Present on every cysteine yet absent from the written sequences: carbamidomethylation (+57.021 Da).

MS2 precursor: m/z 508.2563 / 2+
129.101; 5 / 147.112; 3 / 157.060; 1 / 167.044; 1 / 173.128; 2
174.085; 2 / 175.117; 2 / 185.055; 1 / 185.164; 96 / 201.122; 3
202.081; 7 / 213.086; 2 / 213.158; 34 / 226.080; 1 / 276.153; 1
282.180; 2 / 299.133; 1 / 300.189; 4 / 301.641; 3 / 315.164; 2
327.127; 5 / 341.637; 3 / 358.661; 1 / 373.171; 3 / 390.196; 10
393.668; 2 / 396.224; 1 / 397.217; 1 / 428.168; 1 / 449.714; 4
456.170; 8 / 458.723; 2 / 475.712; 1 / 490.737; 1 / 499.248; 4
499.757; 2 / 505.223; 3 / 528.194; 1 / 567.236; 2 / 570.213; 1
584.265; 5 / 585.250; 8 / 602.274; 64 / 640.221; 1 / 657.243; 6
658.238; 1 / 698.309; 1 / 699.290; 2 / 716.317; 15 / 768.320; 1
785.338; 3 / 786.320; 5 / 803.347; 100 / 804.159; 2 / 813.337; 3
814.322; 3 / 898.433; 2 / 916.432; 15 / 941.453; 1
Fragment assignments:
147.112 → y1
276.153 → y2
390.196 → y3
505.223 → y4
602.274 → y5
301.641 → y5 2+
716.317 → y6
358.661 → y6 2+
803.347 → y7
916.432 → y8
458.723 → y8 2+
213.158 → b2
300.189 → b3
129.101 → y1-H2O
373.171 → y3-NH3
584.265 → y5-H2O
585.250 → y5-NH3
698.309 → y6-H2O
699.290 → y6-NH3
785.338 → y7-H2O
786.320 → y7-NH3
393.668 → y7-NH3 2+
449.714 → y8-H2O 2+
282.180 → b3-H2O
396.224 → b4-H2O
185.164 → a2
499.248 → precursor-H2O 2+
173.128 → internal-LS-CO
174.085 → internal-SN-CO
201.122 → internal-LS
202.081 → internal-SN
213.086 → internal-PD
299.133 → internal-SNP
315.164 → internal-LSN
327.127 → internal-NPD
456.170 → internal-PDNE
Potential peptides:
1. VLSNPDNEK	99%
Formula: C42H70N12O17
Monoisotopic mass: 1014.4982 Da
Bond coverage: 8 of 8
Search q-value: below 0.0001
Source protein: Mitogen-activated protein kinase kinase kinase nsy-1 (nsy-1, Q21029)
Location: 646-654
Species: Caenorhabditis elegans
Measured neutral mass: 1014.498 Da
Residues the ladder does not order: none

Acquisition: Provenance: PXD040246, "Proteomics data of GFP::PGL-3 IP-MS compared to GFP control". Origin (species): Caenorhabditis elegans. Sample conditions: material: embryos; treatment: heat stress (26 °C); extract: GFP-Trap immunoprecipitation. The proteins had been digested by trypsin. Instrument: Orbitrap Exploris 480, HCD.